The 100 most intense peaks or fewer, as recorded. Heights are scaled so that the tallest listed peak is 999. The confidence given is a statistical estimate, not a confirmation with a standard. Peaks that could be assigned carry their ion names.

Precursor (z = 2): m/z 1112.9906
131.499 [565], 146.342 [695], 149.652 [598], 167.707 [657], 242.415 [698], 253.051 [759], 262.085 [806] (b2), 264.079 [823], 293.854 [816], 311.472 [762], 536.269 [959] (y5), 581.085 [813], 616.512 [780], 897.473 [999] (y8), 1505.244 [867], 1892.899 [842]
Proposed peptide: NM[Oxidation]DSMQTFEDIFTLNSSTK
Estimated confidence: about even
Alternatives: none
Measured neutral mass: 2223.967 Da

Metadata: Species listed for the study: Spodoptera frugiperda and Trichoplusia ni. Experimental condition: strain: High Five; material: cells; extract: tryptic peptides, high pH reversed-phase prefractionated; method: MaxQuant Andromeda peak list, HCD FTMS. Digest: trypsin. Fragment m/z values are singly charged equivalents where a charge could be assigned, and as recorded otherwise.